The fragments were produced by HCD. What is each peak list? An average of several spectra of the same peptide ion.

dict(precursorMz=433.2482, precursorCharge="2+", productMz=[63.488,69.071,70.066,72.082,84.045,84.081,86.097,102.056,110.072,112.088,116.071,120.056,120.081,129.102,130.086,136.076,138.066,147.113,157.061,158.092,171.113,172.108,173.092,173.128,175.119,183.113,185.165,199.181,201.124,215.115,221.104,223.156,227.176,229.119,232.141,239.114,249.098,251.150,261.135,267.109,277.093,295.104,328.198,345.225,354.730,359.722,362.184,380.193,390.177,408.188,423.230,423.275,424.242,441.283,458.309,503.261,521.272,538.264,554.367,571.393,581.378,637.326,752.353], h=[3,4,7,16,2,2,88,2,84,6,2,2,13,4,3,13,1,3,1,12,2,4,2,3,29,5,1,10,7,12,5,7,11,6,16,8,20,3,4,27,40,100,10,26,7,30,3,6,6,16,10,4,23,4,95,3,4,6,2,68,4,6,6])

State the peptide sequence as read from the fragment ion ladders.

Precursor record: m/z 433.2482 | charge 2+ | neutral mass 864.482 Da.

y ions read from the C-terminal end; the starting point is water plus a proton (19.018):
y1 175.119: +156.101 = R
y2 232.141: +57.022 = G
y3 345.225: +113.084 = L/I
y4 458.309: +113.084 = L/I
y5 571.393: +113.084 = L/I
Subtracting the last y ion from MH+: 294.10 = a gap, perhaps F + M(+15.99), or M + Y

From the N-terminus, the b series, with one proton (1.007) as its origin:
b2 295.104: +294.097 = a gap, perhaps F + M(+15.99), or M + Y
b3 408.188: +113.084 = L/I
b4 521.272: +113.084 = L/I
Subtract the last b ion from the whole peptide (MH+, less water): 326.21 = a gap (residues unknown)

From these steps alone: <gap 294.097>LLLGR. L stands for leucine or isoleucine, which have the same mass.

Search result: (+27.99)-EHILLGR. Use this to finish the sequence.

- (+27.99)-EH: calculated 294.096, observed 294.097
Total: 864.482 Da calculated, 864.482 Da from the precursor.

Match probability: 99%
What each peak is: 84.045 = immonium E-H2O, 86.097 = immonium L/I, 102.056 = immonium E, 110.072 = immonium H, 112.088 = immonium R-NH3, 158.092 = y1-NH3, 171.113 = LG internal, 175.119 = y1, 199.181 = IL-CO internal, 215.115 = y2-NH3, 223.156 = HI-CO internal, 227.176 = IL internal, 232.141 = y2, 251.150 = HI internal, 267.109 = a2, 277.093 = b2-H2O, 295.104 = b2, 328.198 = y3-NH3, 345.225 = y3, 354.730 = y6^2, 380.193 = a3, 390.177 = b3-H2O, 408.188 = b3, 424.242 = p-H2O^2, 441.283 = y4-NH3, 458.309 = y4, 503.261 = b4-H2O, 521.272 = b4, 554.367 = y5-NH3, 571.393 = y5